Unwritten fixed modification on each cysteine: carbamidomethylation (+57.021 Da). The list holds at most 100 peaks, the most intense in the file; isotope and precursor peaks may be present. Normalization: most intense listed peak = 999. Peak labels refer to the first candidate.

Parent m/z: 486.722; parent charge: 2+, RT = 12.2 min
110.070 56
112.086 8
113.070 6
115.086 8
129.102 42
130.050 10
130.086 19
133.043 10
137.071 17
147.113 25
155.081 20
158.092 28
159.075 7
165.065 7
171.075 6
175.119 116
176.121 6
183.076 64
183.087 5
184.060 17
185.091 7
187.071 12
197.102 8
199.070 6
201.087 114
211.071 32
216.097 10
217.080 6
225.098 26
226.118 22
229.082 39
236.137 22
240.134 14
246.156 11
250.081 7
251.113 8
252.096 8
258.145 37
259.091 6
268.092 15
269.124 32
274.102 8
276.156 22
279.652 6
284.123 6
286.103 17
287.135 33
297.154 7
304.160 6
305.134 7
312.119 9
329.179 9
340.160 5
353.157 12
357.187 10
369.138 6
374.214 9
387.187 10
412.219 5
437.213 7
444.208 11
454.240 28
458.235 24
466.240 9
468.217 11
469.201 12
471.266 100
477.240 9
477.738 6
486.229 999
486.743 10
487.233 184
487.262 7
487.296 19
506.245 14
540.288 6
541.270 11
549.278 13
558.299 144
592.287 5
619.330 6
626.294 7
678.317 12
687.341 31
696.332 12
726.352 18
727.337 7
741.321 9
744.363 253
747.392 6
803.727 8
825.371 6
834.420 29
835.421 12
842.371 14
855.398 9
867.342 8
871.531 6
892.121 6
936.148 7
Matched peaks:
y1 +R 175.119
y2 +A 246.156
y3 +Q 374.214
y4 +P 471.266
y4++ 236.137
y5 +S 558.299
y5++ 279.652
y6 +E 687.341
y7 +G 744.363
b2 +[Acetyl]-GE 229.082
b3 +G 286.103
y1-NH3 158.092
y3-NH3 357.187
y4-NH3 454.240
y5-H2O 540.288
y5-NH3 541.270
y7-H2O 726.352
y7-NH3 727.337
y8-H2O 855.398
b2-H2O 211.071
b3-H2O 268.092
a2 201.087
internal EG-CO 159.075
internal SP 185.091
internal EG 187.071
internal ES-H2O 199.070
internal ES 217.080
internal PQ 226.118
internal GES 274.102
internal PQA 297.154
Imm-R-NH3 112.086
y1 isotope 176.121
ID: [Acetyl]-GEGESPQAR (0.99)
Elemental formula: C38H61N13O17 | Calculated mass: 971.4308 Da | Explained intensity: 35% | Cleavages seen: 7 of 8 | Measured neutral mass: 971.429 Da | Residues whose order the peaks leave open: G1-E2

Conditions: The sample derives from Homo sapiens. Experimental condition: clinical group: histologically normal; time: adult; material: ovary; extract: SDS-PAGE gel protein fractionation; method: gel fractionation, LTQ Orbitrap Elite; fraction: 07. The sample was digested using trypsin. The technique used to fragment the peptides was HCD.